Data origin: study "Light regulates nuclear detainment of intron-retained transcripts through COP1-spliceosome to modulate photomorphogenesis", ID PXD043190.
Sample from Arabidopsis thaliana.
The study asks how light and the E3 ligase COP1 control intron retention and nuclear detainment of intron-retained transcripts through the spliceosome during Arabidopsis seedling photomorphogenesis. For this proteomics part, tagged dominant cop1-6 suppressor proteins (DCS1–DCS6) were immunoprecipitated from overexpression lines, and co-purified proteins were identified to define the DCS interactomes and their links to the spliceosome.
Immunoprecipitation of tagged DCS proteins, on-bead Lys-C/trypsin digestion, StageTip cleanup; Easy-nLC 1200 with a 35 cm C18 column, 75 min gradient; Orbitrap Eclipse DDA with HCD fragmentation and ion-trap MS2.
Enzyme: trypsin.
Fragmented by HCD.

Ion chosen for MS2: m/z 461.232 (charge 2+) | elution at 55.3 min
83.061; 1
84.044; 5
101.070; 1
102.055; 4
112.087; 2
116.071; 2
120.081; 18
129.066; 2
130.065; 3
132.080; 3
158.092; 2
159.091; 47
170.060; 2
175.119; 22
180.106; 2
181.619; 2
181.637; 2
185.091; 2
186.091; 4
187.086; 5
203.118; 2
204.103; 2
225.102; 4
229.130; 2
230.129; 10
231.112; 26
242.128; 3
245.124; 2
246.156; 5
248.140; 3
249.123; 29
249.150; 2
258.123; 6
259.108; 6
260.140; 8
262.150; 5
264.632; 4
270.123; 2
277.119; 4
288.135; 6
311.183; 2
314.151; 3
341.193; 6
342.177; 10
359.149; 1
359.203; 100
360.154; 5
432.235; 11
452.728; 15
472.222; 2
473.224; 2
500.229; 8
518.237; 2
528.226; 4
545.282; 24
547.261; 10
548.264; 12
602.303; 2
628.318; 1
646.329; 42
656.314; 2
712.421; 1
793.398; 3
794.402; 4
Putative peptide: QFVDWAR [0.99]
Modifications: none
Calculated mass: 920.4505 Da
Intensity explained: 35%
Observed mass: 920.449 Da
Interpreted peaks:
83.061; 1 "unassigned"
84.044; 5 "immonium Q-NH3"
101.070; 1 "a1"
102.055; 4 "unassigned"
112.087; 2 "immonium R-NH3"
116.071; 2 "unassigned"
120.081; 18 "immonium F"
129.066; 2 "unassigned"
130.065; 3 "unassigned"
132.080; 3 "unassigned"
158.092; 2 "y1-NH3"
159.091; 47 "immonium W"
170.060; 2 "unassigned"
175.119; 22 "y1"
180.106; 2 "unassigned"
181.619; 2 "unassigned"
181.637; 2 "unassigned"
185.091; 2 "unassigned"
186.091; 4 "unassigned"
187.086; 5 "unassigned"
203.118; 2 "unassigned"
204.103; 2 "unassigned"
225.102; 4 "unassigned"
229.130; 2 "y2-NH3"
230.129; 10 "unassigned"
231.112; 26 "unassigned"
242.128; 3 "unassigned"
245.124; 2 "unassigned"
246.156; 5 "y2"
248.140; 3 "a2"
249.123; 29 "unassigned"
249.150; 2 "unassigned"
258.123; 6 "b2-H2O"
259.108; 6 "b2-NH3"
260.140; 8 "unassigned"
262.150; 5 "unassigned"
264.632; 4 "unassigned"
270.123; 2 "unassigned"
277.119; 4 "unassigned"
288.135; 6 "unassigned"
311.183; 2 "unassigned"
314.151; 3 "unassigned"
341.193; 6 "unassigned"
342.177; 10 "unassigned"
359.149; 1 "unassigned"
359.203; 100 "unassigned"
360.154; 5 "unassigned"
432.235; 11 "y3"
452.728; 15 "unassigned"
472.222; 2 "b4-H2O"
473.224; 2 "unassigned"
500.229; 8 "unassigned"
518.237; 2 "unassigned"
528.226; 4 "unassigned"
545.282; 24 "unassigned"
547.261; 10 "y4"
548.264; 12 "unassigned"
602.303; 2 "unassigned"
628.318; 1 "y5-H2O"
646.329; 42 "y5"
656.314; 2 "unassigned"
712.421; 1 "unassigned"
793.398; 3 "y6"
794.402; 4 "unassigned"